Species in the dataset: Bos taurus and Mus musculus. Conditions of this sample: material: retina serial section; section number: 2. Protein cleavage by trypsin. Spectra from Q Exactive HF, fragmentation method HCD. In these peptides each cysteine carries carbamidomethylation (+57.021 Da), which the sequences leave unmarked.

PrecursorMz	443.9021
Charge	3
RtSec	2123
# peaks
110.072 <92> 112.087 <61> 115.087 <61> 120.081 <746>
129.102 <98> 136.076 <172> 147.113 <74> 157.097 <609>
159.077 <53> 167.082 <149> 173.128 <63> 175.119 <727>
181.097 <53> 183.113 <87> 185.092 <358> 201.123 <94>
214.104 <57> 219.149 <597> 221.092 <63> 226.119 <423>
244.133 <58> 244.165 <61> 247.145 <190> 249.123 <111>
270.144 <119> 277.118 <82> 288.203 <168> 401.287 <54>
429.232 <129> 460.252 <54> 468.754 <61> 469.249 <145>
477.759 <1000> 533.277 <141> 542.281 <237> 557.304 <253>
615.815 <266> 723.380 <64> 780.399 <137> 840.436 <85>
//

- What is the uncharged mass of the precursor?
  First m/z − 1.00728, then × 3: 1328.684 Da.

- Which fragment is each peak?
  112.087: imm R-NH3 | 120.081: imm F | 157.097: int. PS-CO | 167.082: int. PS-H2O | 175.119: y1 | 185.092: int. PS | 219.149: a2 | 247.145: b2 | 249.123: int. FE-CO | 277.118: int. FE | 429.232: y8++ | 460.252: y4 | 468.754: y9-H2O++ | 469.249: y9-NH3++ | 477.759: y9++ | 533.277: y10-H2O++ | 542.281: y10++ | 557.304: y5 | 615.815: y11++ | 840.436: y8-NH3

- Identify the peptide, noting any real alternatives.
  VFEPSGRPAVDR
Confidence: 99%

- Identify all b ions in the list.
  b2.